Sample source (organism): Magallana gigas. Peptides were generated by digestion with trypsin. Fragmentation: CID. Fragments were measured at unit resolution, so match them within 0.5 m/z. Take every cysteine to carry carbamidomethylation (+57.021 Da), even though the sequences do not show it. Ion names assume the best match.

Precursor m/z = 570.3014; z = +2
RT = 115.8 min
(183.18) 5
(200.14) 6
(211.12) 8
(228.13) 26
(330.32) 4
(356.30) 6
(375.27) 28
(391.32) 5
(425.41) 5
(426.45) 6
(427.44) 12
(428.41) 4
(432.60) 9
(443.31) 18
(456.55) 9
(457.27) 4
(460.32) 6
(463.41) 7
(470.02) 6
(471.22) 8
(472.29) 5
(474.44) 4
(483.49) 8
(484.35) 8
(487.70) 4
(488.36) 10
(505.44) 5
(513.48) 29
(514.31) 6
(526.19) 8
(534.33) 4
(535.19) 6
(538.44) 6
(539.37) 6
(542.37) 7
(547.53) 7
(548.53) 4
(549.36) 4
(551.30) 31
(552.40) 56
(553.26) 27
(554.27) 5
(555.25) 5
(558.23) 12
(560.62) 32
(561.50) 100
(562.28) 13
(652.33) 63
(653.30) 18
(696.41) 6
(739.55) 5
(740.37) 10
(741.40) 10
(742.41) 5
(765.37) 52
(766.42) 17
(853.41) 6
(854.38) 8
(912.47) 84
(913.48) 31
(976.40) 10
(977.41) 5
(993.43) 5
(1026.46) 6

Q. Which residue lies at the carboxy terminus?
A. Lysine, written K.

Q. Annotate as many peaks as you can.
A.
a2	200.14
b2-NH3	211.12
b2	228.13
b3	375.27
y3	391.32
a4	460.32
b4-NH3	471.22
b4	488.36
y4-NH3	534.33
y4	551.30
p-H2O++	561.50
y5	652.33
y5 13C	653.30
y6	765.37
y6 13C	766.42
y7	912.47
y7 13C	913.48
b8-NH3	976.40
b8-NH3 13C	977.41
b8	993.43
y8	1026.46

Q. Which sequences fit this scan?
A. LNFLTCMLK (99%)

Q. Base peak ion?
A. The peak at m/z 561.50 is assigned to p-H2O++, which represents the whole peptide after loss of water.

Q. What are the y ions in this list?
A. y3, y4, y5, y6, y7 and y8.

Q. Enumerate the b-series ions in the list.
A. b2, b3, b4 and b8.

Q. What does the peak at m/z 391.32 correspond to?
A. What appears at m/z 391.32 is y3, namely the last 3 residues (MLK), charge 1+.